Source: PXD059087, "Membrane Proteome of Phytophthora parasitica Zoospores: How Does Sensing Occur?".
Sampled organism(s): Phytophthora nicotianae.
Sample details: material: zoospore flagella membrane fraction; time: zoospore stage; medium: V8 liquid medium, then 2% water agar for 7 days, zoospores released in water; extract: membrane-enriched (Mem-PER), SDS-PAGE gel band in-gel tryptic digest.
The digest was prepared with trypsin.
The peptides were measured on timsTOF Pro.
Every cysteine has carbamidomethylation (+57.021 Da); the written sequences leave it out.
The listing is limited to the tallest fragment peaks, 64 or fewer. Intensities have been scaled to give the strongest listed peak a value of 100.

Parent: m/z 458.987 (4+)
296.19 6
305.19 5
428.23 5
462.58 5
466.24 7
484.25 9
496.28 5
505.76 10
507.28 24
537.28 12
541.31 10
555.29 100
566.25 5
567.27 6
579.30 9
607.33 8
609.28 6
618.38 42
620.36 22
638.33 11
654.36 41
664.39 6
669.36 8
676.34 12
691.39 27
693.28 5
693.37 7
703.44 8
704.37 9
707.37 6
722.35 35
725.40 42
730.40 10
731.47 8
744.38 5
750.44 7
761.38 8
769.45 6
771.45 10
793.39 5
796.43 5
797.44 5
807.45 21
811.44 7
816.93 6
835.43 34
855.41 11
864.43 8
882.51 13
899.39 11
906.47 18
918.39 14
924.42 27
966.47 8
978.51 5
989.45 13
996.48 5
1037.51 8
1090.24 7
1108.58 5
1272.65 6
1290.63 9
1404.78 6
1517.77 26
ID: AMLNIHEDIAAVAEAHK
Reliability: secure
Elemental formula: C79H129N23O25S
Calculated mass: 1831.9251 Da
Matched intensity: 36%
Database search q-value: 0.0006
Neutral mass: 1831.919 Da
Residues whose order the peaks leave open: A1-L3, N4-I5, H6-D8, E14-K17
Annotated peaks: [(555.29, "y5"), (725.40, "y7"), (654.36, "y6"), (924.42, "b8"), (1517.77, "y14"), (537.28, "y5-H2O"), (484.25, "y4"), (1290.63, "y12"), (1037.51, "b9"), (466.24, "y4-H2O"), (693.37, "y13-H2O++"), (707.37, "y7-H2O"), (1272.65, "y12-H2O"), (796.43, "y8")]